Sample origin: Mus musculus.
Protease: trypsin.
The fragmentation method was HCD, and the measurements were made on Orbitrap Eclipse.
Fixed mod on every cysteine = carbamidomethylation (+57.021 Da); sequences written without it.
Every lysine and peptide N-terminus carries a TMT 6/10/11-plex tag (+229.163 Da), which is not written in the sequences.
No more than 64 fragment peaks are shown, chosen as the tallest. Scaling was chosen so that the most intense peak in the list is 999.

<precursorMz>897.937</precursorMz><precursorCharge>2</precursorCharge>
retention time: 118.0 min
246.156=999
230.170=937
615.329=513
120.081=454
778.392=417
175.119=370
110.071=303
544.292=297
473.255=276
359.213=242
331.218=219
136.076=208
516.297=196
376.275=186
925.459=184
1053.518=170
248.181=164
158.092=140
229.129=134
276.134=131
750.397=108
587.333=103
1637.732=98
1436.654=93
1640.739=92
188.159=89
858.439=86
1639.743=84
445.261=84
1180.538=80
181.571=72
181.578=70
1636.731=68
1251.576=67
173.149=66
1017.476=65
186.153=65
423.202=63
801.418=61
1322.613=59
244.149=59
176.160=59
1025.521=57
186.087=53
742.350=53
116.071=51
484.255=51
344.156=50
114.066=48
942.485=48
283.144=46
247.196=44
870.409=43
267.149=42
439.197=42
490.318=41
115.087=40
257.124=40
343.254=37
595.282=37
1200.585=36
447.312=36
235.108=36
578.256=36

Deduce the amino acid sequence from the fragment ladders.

The neutral mass of the precursor (m/z 897.937, 2+) is 1793.859 Da.

y fragments, read from the C-terminus, starting with one water and one proton (19.018):
y1 175.119: +156.101 = R
y2 246.156: +71.037 = A
y(n) 595.282: +349.126 = perhaps W + Y (order unknown)
y(n) 742.350: +147.068 = F
y(n) 870.409: +128.059 = Q
y(n) 1017.476: +147.067 = F
y(n) 1180.538: +163.062 = Y
y(n) 1251.576: +71.038 = A
y(n) 1322.613: +71.037 = A
y(n) 1436.654: +114.041 = N
Delta mass, final y ion to intact peptide (MH+): 358.21 = E with the terminal +229.16

The b series is read from the N-terminus and starts from a proton (1.007):
b1 359.213: +358.206 = E with the terminal +229.16
b2 473.255: +114.042 = N
b3 544.292: +71.037 = A
b4 615.329: +71.037 = A
b5 778.392: +163.063 = Y
b6 925.459: +147.067 = F
b7 1053.518: +128.059 = Q
b8 1200.585: +147.067 = F

So far the sequence reads ENAAYFQF(349.126 Da)AR, with masses in place of the unread parts.

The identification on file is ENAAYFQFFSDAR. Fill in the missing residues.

349.126 = FSD (calculated 349.127)
Whole peptide: calculated 1793.858 Da, measured 1793.859.

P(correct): 99%
Assignments:
246.156 → y(2)
230.170 → cleaved tag
615.329 → b(4)
120.081 → immonium F
778.392 → b(5)
175.119 → y(1)
544.292 → b(3)
473.255 → b(2)
359.213 → b(1)
331.218 → a(1)
136.076 → immonium Y
516.297 → a(3)
925.459 → b(6)
1053.518 → b(7)
158.092 → y(1)-17
229.129 → y(2)-17
276.134 → internal FQ
750.397 → a(5)
587.333 → a(4)
1436.654 → y(12)
445.261 → a(2)
1180.538 → y(9)
1251.576 → y(10)
1017.476 → y(8)
423.202 → internal FQF
1322.613 → y(11)
1025.521 → a(7)
186.087 → internal NA
742.350 → y(6)
344.156 → y(3)-17
870.409 → y(7)
439.197 → internal YFQ
257.124 → internal NAA
595.282 → y(5)
1200.585 → b(8)
235.108 → internal AY
578.256 → y(5)-17